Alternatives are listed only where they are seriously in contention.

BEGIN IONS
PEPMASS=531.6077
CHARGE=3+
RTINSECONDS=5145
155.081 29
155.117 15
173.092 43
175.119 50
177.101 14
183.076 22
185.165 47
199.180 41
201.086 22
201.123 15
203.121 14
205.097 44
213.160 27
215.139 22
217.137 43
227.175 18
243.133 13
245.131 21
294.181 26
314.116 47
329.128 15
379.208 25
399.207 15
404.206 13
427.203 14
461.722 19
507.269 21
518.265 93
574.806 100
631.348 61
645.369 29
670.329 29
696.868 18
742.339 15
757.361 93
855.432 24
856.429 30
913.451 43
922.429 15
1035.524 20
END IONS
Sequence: EAMLLLDRDQNFK
ID confidence: 99%
Modifications: none; Elemental formula: C69H113N19O22S; Mass error: -1.0 ppm; Explained intensity: 50%; Backbone bonds with an ion: 7 of 12; Species: Ruegeria pomeroyi; Stretches of unproven order: E1-A2, R8-N11, F12-K13
Annotation:
294.181  y2
404.206  y6(2+)
922.429  y7
461.722  y7(2+)
1035.524  y8
518.265  y8(2+)
574.806  y9(2+)
631.348  y10(2+)
696.868  y11(2+)
201.086  b2
183.076  b2-18
314.116  b3-18
427.203  b4-18
173.092  a2
199.180  internal LL-28
217.137  internal ML-28
227.175  internal LL
245.131  internal ML

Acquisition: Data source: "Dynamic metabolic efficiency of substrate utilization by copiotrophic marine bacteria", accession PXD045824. Organisms in this study: Alteromonas macleodii and Ruegeria pomeroyi DSS-3. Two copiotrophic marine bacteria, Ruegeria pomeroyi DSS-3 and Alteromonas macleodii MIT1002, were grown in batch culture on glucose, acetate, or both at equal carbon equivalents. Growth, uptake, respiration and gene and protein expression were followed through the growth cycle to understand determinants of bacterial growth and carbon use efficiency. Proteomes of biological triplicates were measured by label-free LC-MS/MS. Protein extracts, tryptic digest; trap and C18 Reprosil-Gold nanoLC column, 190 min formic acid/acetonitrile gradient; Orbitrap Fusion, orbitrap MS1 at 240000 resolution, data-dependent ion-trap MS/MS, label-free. Recorded for this sample: strain: DSS-3; material: cells; medium: acetate. The proteins had been digested by trypsin. The mass spectrometer was Orbitrap Fusion.